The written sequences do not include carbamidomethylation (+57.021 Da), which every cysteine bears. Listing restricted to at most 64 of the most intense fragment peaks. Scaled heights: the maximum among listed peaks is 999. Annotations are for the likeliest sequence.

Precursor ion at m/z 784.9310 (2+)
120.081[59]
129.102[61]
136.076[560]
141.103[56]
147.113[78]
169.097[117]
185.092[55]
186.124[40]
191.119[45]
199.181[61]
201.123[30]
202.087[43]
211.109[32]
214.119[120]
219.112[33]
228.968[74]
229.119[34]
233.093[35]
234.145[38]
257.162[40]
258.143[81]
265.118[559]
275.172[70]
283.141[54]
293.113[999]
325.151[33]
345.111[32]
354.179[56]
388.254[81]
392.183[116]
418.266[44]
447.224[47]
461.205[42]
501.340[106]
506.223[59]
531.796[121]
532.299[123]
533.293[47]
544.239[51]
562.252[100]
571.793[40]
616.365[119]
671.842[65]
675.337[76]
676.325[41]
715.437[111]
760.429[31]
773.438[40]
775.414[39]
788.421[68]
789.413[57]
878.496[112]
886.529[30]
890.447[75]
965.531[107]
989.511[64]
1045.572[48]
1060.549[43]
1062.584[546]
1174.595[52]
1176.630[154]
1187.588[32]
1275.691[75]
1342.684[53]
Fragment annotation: 147.113: y1 +K | 234.145: y2 +S | 418.266: y4 +AL | 533.293: y5 +N[Deamidated] | 775.414: y7 +LE | 890.447: y8 +D | 989.511: y9 +V | 1060.549: y10 +A | 1174.595: y11 +N | 1342.684: y13 +PA | 671.842: y13 2+ | 129.102: y1-H2O | 199.181: a2
Best hit: LLPANAVDLEN[Deamidated]ALSK, probability 0.85
Modifications: deamidation on N11
Molecular formula: C69H117N17O24
Share of listed intensity explained: 11%
Bond coverage: 10 of 14
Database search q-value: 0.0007
Order not shown by the fragments: P3-A4, L9-E10, A12-L13

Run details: Recorded for this sample: organism: Metallosphaera javensis; material: whole cells; treatment: none (host monoculture). The peptides result from digestion with trypsin. Instrument: Orbitrap Exploris 480 (fragmentation by HCD).